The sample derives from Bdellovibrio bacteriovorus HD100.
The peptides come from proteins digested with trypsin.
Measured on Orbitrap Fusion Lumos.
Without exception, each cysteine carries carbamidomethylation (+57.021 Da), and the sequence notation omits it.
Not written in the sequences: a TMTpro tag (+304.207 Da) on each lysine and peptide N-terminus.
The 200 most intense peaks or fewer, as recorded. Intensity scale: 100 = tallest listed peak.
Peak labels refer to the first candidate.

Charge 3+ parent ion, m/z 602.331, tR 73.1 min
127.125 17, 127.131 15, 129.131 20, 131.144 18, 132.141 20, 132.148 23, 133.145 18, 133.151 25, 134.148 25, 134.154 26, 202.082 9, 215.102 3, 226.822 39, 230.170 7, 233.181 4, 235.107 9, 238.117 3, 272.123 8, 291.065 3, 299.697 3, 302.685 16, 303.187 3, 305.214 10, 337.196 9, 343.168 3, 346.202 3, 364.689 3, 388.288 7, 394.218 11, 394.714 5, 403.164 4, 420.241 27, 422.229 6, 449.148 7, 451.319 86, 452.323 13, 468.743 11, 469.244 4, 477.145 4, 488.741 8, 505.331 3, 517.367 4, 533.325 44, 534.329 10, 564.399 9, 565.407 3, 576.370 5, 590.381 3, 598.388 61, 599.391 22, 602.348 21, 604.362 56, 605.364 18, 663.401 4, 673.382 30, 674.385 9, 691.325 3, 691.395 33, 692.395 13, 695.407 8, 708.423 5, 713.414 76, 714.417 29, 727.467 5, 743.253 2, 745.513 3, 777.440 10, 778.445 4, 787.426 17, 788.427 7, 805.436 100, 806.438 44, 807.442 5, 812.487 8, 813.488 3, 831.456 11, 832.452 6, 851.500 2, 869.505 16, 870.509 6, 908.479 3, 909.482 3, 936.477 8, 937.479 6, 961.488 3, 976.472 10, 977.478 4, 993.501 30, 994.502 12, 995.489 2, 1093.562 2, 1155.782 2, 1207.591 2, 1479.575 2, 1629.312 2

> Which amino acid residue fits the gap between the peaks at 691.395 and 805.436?
For a gap of 114.041, the match is asparagine (N), with residue mass 114.043.

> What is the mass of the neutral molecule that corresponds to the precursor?
In daltons, 1803.971, from (m/z − 1.00728) × 3.

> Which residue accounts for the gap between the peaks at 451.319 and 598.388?
Spacing 147.069 -> phenylalanine (F), residue mass 147.068.

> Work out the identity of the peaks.
reporter ion = 127.125; reporter ion = 127.131; reporter ion = 129.131; reporter ion = 131.144; reporter ion = 132.141; reporter ion = 132.148; reporter ion = 133.145; reporter ion = 133.151; reporter ion = 134.148; reporter ion = 134.154; internal-SN = 202.082; internal-VD = 215.102; internal-GVD = 272.123; y2(2+) = 299.697; tag ion = 305.214; internal-MGVD = 403.164; b1 = 420.241; y1 = 451.319; y1 iso1 = 452.323; a2 = 505.331; b2 = 533.325; b2 iso1 = 534.329; a3 = 576.370; y2 = 598.388; y2 iso1 = 599.391; b3 = 604.362; b3 iso1 = 605.364; a4 = 663.401; b4-H2O = 673.382; b4-H2O iso1 = 674.385; b4 = 691.395; b4 iso1 = 692.395; y3-H2O = 695.407; y3 = 713.414; y3 iso1 = 714.417; a5 = 777.440; a5 iso1 = 778.445; b5-H2O = 787.426; b5-H2O iso1 = 788.427; b5 = 805.436; b5 iso1 = 806.438; b5 iso2 = 807.442; y4 = 812.487; y4 iso1 = 813.488; y5-H2O = 851.500; y5 = 869.505; y5 iso1 = 870.509; a6 = 908.479; a6 iso1 = 909.482; b6 = 936.477; b6 iso1 = 937.479; b7-NH3 = 976.472; b7-NH3 iso1 = 977.478; b7 = 993.501; b7 iso1 = 994.502; b9 = 1207.591

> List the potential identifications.
DLASNMGVDFK
P(correct): 0.99